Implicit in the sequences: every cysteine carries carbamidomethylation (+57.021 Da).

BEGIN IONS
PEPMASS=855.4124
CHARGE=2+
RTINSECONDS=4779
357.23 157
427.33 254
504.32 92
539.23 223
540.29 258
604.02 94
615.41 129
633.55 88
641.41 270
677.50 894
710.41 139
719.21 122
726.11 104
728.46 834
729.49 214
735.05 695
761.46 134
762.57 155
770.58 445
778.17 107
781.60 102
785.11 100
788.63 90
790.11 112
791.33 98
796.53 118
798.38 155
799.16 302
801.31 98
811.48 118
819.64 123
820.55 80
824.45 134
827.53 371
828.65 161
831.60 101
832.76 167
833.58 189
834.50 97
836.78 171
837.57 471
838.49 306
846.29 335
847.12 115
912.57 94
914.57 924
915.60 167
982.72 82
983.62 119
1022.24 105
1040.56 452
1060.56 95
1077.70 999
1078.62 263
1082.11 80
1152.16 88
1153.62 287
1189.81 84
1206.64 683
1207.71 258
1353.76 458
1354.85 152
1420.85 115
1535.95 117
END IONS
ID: LGAN[Deamidated]FEYSVSTLHDR (confidence 99%)
Modified residues: deamidation on N4; Elemental formula: C75H112N20O26; Calculated monoisotopic mass: 1708.8057 Da; Matched intensity: 67%; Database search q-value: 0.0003; Organism: Staphylococcus aureus; Measured neutral mass: 1708.810 Da; Residues whose order the peaks leave open: D14-R15
Explained peaks: b4 357.23, y3 427.33, b5 504.32, y4 540.29, y10(2+) 604.02, b6-H2O 615.41, y5 641.41, y11(2+) 677.50, y6-H2O 710.41, y6 728.46, y6+i 729.49, y12(2+) 735.05, y13(2+) 770.58, b7 796.53, y14(2+) 799.16, y7 827.53, y7+i 828.65, precursor-H2O(2+) 846.29, y8 914.57, y8+i 915.60, y9-NH3 1060.56, y9 1077.70, y9+i 1078.62, b11-NH3 1153.62, y10 1206.64, y10+i 1207.71, y11 1353.76, y11+i 1354.85, b13 1420.85

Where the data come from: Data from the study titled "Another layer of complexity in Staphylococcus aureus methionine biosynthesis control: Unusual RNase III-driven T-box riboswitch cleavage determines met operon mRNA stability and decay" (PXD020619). The sample under study is from Staphylococcus aureus subsp. aureus str. Newman. Sample conditions: strain: Newman; material: cells; medium: chemically defined medium without methionine; treatment: methionine addition after methionine deprivation; dose: 10 mM methionine; time: 240 min after methionine addition; method: Orbitrap Elite, label-free. Proteolytic enzyme: trypsin. Fragmentation: CID. MS2 resolution: low (0.5 m/z tolerance).